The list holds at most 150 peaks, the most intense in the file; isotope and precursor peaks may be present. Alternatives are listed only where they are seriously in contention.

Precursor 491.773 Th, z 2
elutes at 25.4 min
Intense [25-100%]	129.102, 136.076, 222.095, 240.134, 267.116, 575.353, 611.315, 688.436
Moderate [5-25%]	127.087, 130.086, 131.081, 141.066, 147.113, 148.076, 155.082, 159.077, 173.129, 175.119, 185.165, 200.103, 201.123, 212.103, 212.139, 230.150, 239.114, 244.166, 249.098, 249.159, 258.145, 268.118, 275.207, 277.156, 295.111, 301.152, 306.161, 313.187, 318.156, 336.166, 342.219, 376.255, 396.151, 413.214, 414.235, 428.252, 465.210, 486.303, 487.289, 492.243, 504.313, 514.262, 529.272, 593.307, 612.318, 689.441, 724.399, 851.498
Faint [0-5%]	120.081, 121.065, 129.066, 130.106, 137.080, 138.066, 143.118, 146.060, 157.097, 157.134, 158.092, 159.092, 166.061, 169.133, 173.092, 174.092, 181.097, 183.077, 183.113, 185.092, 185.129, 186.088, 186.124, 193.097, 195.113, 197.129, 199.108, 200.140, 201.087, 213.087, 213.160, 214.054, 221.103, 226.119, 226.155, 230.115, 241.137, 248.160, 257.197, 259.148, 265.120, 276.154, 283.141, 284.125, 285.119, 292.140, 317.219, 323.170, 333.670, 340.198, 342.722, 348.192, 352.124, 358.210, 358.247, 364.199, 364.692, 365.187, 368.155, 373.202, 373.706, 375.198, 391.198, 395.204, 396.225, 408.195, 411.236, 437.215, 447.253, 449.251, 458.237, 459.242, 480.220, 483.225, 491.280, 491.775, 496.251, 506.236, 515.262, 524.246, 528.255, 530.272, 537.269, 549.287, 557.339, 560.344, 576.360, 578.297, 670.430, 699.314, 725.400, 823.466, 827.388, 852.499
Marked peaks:
147.11,y_1 +K
275.21,y_2 +K
376.26,y_3 +T
504.31,y_4 +Q
575.35,y_5 +A
688.44,y_6 +L
851.50,y_7 +Y
295.11,b_2 +MY
408.20,b_3 +L
129.10,y_1-H2O
130.09,y_1-NH3
257.20,y_2-H2O
358.25,y_3-H2O
486.30,y_4-H2O
487.29,y_4-NH3
557.34,y_5-H2O
670.43,y_6-H2O
267.12,a_2
491.78,parent++
283.14,int(AQT-H2O)
301.15,int(AQT)
313.19,int(LAQ)
340.20,int(QTK-H2O)
348.19,int(YLA)
358.21,int(QTK)
414.24,int(LAQT)
136.08,imm. Y
130.11,y_1-H2O isotope
137.08,imm. Y isotope
268.12,a_2 isotope
576.36,y_5 isotope
689.44,y_6 isotope
852.50,y_7 isotope
Peptide matches:
1. MYLAQTKK	99%
Monoisotopic mass: 981.5317 Da; Backbone bonds with an ion: 7 of 7; Source protein: Uncharacterized protein TP-0789 domain-containing protein (TDE_0468, Q73QH5); Location: 102-109; Protein's organism: Treponema denticola; Neutral mass: 981.531 Da; Stretches of unproven order: none

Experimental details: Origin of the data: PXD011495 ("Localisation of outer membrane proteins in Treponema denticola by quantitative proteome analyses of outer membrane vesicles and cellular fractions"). Species: Treponema denticola ATCC 35405. Experimental condition: strain: ATCC 35405. Proteolytic enzyme: trypsin. Data acquired on Q Exactive.